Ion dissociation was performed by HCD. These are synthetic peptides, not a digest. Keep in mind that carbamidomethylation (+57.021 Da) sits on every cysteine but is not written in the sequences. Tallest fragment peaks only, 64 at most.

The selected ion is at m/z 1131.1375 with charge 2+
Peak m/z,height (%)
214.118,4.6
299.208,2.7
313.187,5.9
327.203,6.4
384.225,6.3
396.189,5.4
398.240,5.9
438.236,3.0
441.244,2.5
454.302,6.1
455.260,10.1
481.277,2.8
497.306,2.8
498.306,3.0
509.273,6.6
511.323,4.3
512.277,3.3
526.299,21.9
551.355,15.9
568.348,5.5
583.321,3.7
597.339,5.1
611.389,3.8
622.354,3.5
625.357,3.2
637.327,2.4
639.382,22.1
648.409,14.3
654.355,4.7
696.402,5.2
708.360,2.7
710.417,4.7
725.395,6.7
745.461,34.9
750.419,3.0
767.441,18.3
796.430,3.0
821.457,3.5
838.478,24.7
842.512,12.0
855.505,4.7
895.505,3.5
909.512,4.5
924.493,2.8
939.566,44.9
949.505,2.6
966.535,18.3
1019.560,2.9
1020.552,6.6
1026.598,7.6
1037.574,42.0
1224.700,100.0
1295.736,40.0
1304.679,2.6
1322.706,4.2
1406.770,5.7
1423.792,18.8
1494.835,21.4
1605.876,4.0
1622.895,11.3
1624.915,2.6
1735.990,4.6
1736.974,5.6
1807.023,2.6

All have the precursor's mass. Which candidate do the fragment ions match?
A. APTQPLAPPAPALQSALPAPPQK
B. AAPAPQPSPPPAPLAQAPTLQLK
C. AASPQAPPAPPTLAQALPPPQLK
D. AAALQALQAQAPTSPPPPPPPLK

Option: D; peptide: AAALQALQAQAPTSPPPPPPPLK. A count of matched b and y ions gives 1 for A, 0 for B, 2 for C and 23 for D.

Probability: 0.99
Fragment assignments: 454.302 y(4), 551.355 y(5) +P, 648.409 y(6) +P, 745.461 y(7) +P, 842.512 y(8) +P, 939.566 y(9) +P, 1026.598 y(10) +S, 1224.700 y(12) +PT, 1295.736 y(13) +A, 1423.792 y(14) +Q, 1494.835 y(15) +A, 1622.895 y(16) +Q, 1807.023 y(18) +AL, 214.118 b(3) +AAA, 327.203 b(4) +L, 455.260 b(5) +Q, 526.299 b(6) +A, 639.382 b(7) +L, 767.441 b(8) +Q, 838.478 b(9) +A, 966.535 b(10) +Q, 1037.574 b(11) +A, 1322.706 b(14) +PTS, 1406.770 y(14)-17, 1605.876 y(16)-17, 895.505 y(18)-17^2, 438.236 b(5)-17, 509.273 b(6)-17, 622.354 b(7)-17, 750.419 b(8)-17, 821.457 b(9)-17, 949.505 b(10)-17, 1019.560 b(11)-18, 1020.552 b(11)-17, 299.208 a(4), 498.306 a(6), 611.389 a(7), 313.187 int(ALQ), 384.225 int(AALQ), 441.244 int(QALQ), 583.321 int(PPPPPP)